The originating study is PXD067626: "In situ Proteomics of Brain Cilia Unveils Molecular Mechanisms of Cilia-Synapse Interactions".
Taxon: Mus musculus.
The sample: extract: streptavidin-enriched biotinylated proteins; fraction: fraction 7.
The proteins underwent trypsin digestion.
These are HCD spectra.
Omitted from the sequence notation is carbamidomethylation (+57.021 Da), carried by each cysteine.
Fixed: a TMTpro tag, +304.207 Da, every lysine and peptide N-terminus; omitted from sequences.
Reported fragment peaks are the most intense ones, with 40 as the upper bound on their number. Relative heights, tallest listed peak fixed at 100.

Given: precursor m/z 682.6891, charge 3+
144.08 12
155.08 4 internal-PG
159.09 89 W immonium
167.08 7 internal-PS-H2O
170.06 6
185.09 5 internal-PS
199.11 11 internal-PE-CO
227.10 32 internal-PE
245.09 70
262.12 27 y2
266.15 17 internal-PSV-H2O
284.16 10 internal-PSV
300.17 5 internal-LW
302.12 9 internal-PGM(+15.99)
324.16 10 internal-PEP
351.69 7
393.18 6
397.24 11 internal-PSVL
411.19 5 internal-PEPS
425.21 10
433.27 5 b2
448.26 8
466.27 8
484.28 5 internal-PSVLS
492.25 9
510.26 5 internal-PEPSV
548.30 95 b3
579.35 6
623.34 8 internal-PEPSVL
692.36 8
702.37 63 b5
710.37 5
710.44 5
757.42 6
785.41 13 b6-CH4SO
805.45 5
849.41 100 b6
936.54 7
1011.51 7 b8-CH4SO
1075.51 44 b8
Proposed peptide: GADPGM(+15.99)PEPSVLSLLWG [90%]
Modified residues: oxidation on M6; Precursor mass error: -0.5 ppm; Explained intensity: 77%; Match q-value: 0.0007; Protein: Mitochondrial import receptor subunit TOM7 homolog (Tomm7, Q9D173); Protein positions: 39-55; Protein's organism: Mus musculus; Neutral mass: 2045.045 Da; Order not fixed by the main ion series: G1-A2, P4-G5, P7-E8, P9-L15, W16-G17